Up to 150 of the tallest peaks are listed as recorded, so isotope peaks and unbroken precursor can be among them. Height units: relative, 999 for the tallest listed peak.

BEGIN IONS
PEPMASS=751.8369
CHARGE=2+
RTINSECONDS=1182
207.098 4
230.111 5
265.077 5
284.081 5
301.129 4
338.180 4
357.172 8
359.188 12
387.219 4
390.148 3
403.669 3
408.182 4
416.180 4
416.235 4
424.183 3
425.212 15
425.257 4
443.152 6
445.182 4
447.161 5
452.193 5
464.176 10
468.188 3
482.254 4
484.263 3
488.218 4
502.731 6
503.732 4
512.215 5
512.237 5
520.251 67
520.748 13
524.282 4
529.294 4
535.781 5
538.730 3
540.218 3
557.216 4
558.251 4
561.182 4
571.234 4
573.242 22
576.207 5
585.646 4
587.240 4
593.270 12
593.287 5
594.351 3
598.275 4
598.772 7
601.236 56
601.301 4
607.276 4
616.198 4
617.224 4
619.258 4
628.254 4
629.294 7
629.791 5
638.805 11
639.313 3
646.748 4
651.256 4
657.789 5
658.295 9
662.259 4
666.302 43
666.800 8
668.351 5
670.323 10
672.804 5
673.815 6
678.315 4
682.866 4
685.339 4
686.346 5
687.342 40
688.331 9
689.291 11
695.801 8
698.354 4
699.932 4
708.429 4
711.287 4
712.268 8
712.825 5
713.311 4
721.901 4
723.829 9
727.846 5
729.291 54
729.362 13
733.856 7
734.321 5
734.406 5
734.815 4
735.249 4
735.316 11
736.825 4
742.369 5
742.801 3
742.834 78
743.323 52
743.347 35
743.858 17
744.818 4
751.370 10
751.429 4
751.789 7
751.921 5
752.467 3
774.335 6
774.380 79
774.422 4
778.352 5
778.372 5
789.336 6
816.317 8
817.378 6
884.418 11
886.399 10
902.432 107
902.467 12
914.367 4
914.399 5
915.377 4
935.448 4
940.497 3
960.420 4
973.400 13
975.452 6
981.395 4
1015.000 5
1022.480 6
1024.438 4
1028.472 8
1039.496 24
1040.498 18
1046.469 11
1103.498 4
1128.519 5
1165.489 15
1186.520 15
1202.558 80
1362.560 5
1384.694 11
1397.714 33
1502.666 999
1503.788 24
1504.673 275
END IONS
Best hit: GNEYHQSYVSYR - 99%
Monoisotopic mass: 1501.6586 Da; Precursor error: +0.4 ppm; Matched intensity: 65%; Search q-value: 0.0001
Ions assigned:
338.180 → y2
408.182 → y3-NH3
425.212 → y3
464.176 → b4
520.251 → y8++
520.748 → y8++ isotope
524.282 → y4
573.242 → a5
593.270 → y9-NH3++
601.236 → b5
657.789 → y10-NH3++
666.302 → y10++
666.800 → y10++ isotope
670.323 → y5-NH3
687.342 → y5
711.287 → b6-H2O
712.268 → b6-NH3
729.291 → b6
742.834 → p-H2O++
743.323 → p-NH3++
774.380 → y6
816.317 → b7
884.418 → y7-H2O
902.432 → y7
1022.480 → y8-NH3
1039.496 → y8
1040.498 → y8 isotope
1165.489 → b10
1202.558 → y9
1502.666 → p

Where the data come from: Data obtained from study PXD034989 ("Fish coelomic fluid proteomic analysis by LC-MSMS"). Peptides were produced with trypsin as the protease. Spectra from timsTOF Pro.